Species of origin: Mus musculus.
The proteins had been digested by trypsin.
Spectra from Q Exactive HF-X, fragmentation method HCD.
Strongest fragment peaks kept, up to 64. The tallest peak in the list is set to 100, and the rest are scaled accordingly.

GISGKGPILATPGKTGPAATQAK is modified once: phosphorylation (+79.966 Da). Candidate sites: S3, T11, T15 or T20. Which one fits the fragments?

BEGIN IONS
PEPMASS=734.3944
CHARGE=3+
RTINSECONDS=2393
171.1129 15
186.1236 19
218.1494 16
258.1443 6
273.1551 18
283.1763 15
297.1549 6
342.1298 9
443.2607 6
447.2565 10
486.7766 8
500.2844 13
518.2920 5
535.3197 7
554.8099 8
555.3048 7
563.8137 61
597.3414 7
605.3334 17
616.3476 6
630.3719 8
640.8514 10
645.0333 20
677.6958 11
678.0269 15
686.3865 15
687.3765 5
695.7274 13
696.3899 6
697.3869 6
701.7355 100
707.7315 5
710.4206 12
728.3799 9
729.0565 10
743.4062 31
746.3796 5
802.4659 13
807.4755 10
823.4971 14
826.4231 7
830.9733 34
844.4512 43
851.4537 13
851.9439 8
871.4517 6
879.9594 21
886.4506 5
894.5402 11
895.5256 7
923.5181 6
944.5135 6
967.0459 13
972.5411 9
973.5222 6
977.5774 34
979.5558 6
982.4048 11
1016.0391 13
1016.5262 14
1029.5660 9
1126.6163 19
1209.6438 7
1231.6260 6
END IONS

Modification site T11, peptide GISGKGPILAT(ph)PGKTGPAATQAK. A fit to y12^2 at 563.8137, y9 at 844.4512 and y12 at 1126.6163 is obtained with T11 and not with T15. The modification must be on T11, not on S3, to fit b9 at 823.4971, y17^2 at 851.4537 and y18^2 at 879.9594. It is T11, and not T20, that fits y12^2 at 563.8137, y8 at 743.4062 and y9 at 844.4512.

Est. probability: 0.99
Interpreted peaks: 171.1129: b2 | 186.1236: int(GK) | 218.1494: y2 | 258.1443: b3 | 273.1551: int(SGK) | 283.1763: int(KGP) | 297.1549: b4-H2O | 443.2607: b5 | 447.2565: y4 | 486.7766: y10^2 | 500.2844: b6 | 518.2920: y5 | 554.8099: y12-H2O^2 | 555.3048: y12-NH3^2 | 563.8137: y12^2 | 597.3414: b7 | 605.3334: y13-H3PO4^2 | 630.3719: b14-H3PO4^2 | 640.8514: y14-H3PO4^2 | 677.6958: y21^3 | 678.0269: y21^3 iso1 | 686.3865: y7 | 697.3869: y15-H3PO4^2 | 701.7355: prec-H3PO4^3 | 710.4206: b8 | 743.4062: y8 | 746.3796: y15^2 | 802.4659: y17-H3PO4^2 | 823.4971: b9 | 830.9733: y18-H3PO4^2 | 844.4512: y9 | 851.4537: y17^2 | 871.4517: y18-NH3^2 | 879.9594: y18^2 | 894.5402: b10 | 967.0459: y21-H3PO4^2 | 972.5411: y10 | 977.5774: b11-H3PO4 | 1016.0391: y21^2 | 1029.5660: y11 | 1126.6163: y12 | 1209.6438: y13-H3PO4